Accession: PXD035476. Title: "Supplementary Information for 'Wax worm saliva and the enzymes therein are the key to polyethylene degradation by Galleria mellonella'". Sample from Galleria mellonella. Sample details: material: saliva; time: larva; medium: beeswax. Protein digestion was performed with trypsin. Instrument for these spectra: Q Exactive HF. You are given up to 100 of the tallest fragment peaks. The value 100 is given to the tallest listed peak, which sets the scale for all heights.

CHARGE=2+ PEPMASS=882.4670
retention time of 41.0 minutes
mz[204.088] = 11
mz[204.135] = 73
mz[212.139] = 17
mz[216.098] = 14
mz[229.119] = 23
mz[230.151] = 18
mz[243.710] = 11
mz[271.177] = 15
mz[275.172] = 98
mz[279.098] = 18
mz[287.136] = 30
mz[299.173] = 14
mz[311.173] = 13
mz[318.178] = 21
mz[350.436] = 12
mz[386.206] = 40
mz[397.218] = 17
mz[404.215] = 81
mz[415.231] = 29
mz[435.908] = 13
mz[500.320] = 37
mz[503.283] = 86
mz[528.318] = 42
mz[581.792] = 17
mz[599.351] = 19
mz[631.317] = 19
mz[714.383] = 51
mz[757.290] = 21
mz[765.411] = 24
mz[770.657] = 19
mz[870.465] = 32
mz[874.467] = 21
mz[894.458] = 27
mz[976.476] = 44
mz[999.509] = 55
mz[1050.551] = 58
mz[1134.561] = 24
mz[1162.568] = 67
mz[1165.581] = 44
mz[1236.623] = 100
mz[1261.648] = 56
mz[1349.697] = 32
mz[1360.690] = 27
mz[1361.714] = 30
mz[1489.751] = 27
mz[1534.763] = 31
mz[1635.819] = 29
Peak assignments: 204.14 [y(2) +GK], 275.17 [y(3) +A], 404.22 [y(4) +E], 503.28 [y(5) +V], 765.41 [y(7) +YV], 894.46 [y(8) +E], 1050.55 [y(10) +GV], 1165.58 [y(11) +D], 1236.62 [y(12) +A], 1349.70 [y(13) +I], 1534.76 [y(16) +GGA], 1635.82 [y(17) +T], 230.15 [b(2) +KT], 415.23 [b(5) +GGA], 528.32 [b(6) +I], 599.35 [b(7) +A], 714.38 [b(8) +D], 386.21 [b(9) 2+ +G], 870.47 [b(10) +V], 999.51 [b(11) +E], 1162.57 [b(12) +Y], 581.79 [b(12) 2+], 1261.65 [b(13) +V], 631.32 [b(13) 2+], 1360.69 [b(14) +V], 1489.75 [b(15) +E], 212.14 [b(2)-H2O], 397.22 [b(5)-H2O], 500.32 [a(6)], 216.10 [internal-TGG], 229.12 [internal-VE], 287.14 [internal-TGGA], 299.17 [internal-GGAI]
Best hit: KTGGAIADGVEYVVEAGK (99%)
Chemical formula: C77H126N20O27
Error: +5.3 ppm
Explained intensity: 83%
Backbone bonds with an ion: 14 of 17
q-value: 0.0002
Source protein: Apolipoprotein D-like (LOC113510478, A0A6J1W9L8)
Location: 218-235
Protein's organism: Galleria mellonella
Order taken from the database: G3-A5, G17-K18